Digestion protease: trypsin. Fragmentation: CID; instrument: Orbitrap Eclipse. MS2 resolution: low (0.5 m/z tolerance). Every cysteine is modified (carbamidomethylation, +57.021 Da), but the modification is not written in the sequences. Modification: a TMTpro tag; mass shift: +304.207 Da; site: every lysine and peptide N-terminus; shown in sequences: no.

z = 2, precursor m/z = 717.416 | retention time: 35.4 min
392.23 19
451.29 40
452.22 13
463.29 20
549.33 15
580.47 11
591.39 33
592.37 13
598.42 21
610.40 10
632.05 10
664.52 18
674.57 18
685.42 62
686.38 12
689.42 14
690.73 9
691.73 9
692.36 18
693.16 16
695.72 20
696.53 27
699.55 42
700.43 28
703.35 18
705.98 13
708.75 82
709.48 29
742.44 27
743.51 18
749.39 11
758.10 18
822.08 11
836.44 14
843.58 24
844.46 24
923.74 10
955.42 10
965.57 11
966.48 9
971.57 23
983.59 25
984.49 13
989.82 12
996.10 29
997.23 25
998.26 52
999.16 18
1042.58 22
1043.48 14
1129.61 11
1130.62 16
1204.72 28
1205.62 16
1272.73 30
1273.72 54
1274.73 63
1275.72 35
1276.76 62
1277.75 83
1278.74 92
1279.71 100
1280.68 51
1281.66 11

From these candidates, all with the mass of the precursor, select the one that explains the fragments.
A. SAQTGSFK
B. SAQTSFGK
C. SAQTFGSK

The answer is A, SAQTGSFK.

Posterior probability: 99%
Marked peaks:
m/z 392.23: b1
m/z 451.29: y1
m/z 452.22: y1 iso1
m/z 463.29: b2
m/z 580.47: y2-H2O
m/z 591.39: b3
m/z 592.37: b3 iso1
m/z 598.42: y2
m/z 685.42: y3
m/z 686.38: y3 iso1
m/z 692.36: b4
m/z 708.75: p-H2O(2+)
m/z 742.44: y4
m/z 749.39: b5
m/z 836.44: b6
m/z 843.58: y5
m/z 965.57: b7-H2O
m/z 971.57: y6
m/z 983.59: b7
m/z 984.49: b7 iso1
m/z 1042.58: y7
m/z 1043.48: y7 iso1